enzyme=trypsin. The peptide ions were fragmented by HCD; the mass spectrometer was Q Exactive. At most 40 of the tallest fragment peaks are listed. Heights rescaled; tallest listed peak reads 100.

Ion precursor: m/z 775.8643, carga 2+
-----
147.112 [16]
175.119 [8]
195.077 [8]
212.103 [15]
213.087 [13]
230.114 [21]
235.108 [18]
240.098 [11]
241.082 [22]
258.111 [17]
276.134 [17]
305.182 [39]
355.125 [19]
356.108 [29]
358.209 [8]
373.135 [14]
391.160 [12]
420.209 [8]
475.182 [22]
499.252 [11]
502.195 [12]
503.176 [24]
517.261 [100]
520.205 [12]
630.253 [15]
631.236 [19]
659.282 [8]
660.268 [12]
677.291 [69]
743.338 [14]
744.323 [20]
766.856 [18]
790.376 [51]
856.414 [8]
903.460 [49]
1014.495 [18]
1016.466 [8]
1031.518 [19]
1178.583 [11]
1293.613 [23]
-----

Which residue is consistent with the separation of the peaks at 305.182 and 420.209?
Gap 115.027: aspartate (D), residue mass 115.027.

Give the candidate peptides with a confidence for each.
QEDFQLLC(cam)PDGTK
P(correct): 0.99
Other candidates: none

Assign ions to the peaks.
[(147.112, "y1"), (213.087, "int. PD"), (230.114, "a2"), (240.098, "b2-H2O"), (241.082, "b2-NH3"), (258.111, "b2"), (276.134, "int. FQ"), (305.182, "y3"), (355.125, "b3-H2O"), (356.108, "b3-NH3"), (373.135, "b3"), (391.160, "int. DFQ"), (420.209, "y4"), (499.252, "y5-H2O"), (502.195, "b4-H2O"), (503.176, "b4-NH3"), (517.261, "y5"), (520.205, "b4"), (630.253, "b5-H2O"), (631.236, "b5-NH3"), (659.282, "y6-H2O"), (660.268, "y6-NH3"), (677.291, "y6"), (743.338, "b6-H2O"), (744.323, "b6-NH3"), (766.856, "prec-H2O^2+"), (790.376, "y7"), (856.414, "b7-H2O"), (903.460, "y8"), (1014.495, "y9-NH3"), (1031.518, "y9"), (1178.583, "y10"), (1293.613, "y11")]

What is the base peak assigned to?
The annotation at m/z 517.261 is y5, which stands for the last 5 residues (PDGTK), charge 1+.

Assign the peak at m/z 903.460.
The peak at m/z 903.460 is assigned to y8, which represents the last 8 residues (LLCPDGTK), charge 1+.

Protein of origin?
Serotransferrin (Tf, P12346), residues 575 to 587 (not unique: other genes encoding it, 1).

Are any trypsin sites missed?
No missed sites.